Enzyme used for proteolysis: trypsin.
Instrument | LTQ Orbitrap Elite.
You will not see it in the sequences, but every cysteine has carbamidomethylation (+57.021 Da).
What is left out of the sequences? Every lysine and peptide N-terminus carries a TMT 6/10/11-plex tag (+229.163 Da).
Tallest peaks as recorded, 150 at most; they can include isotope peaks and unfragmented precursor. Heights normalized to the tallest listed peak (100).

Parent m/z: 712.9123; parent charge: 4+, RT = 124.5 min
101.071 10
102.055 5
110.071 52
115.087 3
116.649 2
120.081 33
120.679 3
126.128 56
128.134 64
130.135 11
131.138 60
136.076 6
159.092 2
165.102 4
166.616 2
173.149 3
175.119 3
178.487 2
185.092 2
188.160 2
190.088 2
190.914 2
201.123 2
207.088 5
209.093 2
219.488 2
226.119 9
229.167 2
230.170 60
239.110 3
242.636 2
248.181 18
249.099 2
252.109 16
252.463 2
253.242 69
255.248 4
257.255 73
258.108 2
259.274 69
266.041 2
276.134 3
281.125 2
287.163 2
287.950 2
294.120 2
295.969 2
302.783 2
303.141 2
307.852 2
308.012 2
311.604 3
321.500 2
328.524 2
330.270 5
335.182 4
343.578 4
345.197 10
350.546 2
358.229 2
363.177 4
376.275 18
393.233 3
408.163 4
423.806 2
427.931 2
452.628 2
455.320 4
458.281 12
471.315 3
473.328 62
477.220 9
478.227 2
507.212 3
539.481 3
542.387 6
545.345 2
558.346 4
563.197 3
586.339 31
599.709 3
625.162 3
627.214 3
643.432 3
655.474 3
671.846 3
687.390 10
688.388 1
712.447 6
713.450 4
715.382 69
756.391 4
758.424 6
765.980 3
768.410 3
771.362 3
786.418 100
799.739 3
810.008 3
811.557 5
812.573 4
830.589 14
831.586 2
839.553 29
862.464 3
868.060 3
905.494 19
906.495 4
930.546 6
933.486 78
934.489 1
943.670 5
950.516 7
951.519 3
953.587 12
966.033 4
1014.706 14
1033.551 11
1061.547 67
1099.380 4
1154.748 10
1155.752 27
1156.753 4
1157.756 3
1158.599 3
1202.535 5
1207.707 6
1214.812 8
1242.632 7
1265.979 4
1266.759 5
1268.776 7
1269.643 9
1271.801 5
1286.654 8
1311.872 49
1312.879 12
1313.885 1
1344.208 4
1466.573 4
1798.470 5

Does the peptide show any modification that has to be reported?
No modifications to list.

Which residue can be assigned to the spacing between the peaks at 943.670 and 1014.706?
The distance between the peaks is 71.036, which fits the residue mass of alanine (A), 71.037.

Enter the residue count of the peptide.
Length: 19 residues.

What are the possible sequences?
DLQEAFQPQHNPSLALKPK (very strong, 99%)

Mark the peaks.
101.071: imm(Q)
102.055: imm(E)
110.071: imm(H)
120.081: imm(F)
126.128: reporter
128.134: reporter
130.135: reporter
131.138: reporter
185.092: int PS
201.123: int SL
226.119: int QP
230.170: cleaved tag
252.109: int HN
258.108: int QE
276.134: int FQ
345.197: b1
363.177: int PQH
376.275: y1
455.320: y2-H2O
458.281: b2
473.328: y2
477.220: int PQHN
478.227: int PQHN isotope
542.387: int ALK
558.346: a3
586.339: b3
655.474: int LALK
687.390: a4
688.388: a4 isotope
715.382: b4
758.424: a5
768.410: b5-H2O
786.418: b5
812.573: y3-H2O
830.589: y3
831.586: y3 isotope
839.553: int PSLALK
905.494: a6
906.495: a6 isotope
933.486: b6
934.489: b6 isotope
943.670: y4
1014.706: y5
1033.551: a7
1061.547: b7
1158.599: b8
1214.812: y7
1286.654: b9
1311.872: y8
1312.879: y8 isotope
1313.885: y8 2nd isotope

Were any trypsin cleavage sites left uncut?
The peptide contains none.

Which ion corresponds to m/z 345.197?
Assignment for m/z 345.197: b1, i.e. the first residue (D), charge 1+.

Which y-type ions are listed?
y1, y2, y3, y4, y5, y7 and y8.

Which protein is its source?
Caspase family p20 domain-containing protein (MGAL_10B031483, A0A8B6CGE4), residues 237 to 255 (other genes whose proteins hold it: 1).